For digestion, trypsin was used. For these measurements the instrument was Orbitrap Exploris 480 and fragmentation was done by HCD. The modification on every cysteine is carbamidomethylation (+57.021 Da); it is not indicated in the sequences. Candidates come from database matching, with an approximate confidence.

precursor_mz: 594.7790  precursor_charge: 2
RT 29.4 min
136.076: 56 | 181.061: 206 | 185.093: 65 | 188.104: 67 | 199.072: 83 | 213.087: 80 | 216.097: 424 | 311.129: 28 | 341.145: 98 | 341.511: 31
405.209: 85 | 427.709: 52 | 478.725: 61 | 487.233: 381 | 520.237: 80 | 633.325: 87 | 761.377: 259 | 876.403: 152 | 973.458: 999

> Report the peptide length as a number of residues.
10 residues.

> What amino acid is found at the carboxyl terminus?
T, that is, threonine.

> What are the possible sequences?
SQPDQIDRET (confident, 99%)

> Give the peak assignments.
185.093	PD-CO internal
188.104	a2
199.072	b2-NH3
213.087	PD internal
216.097	b2
341.145	QPD internal
405.209	y3
478.725	y8-NH3 2+
487.233	y8 2+
520.237	y4
633.325	y5
761.377	y6
876.403	y7
973.458	y8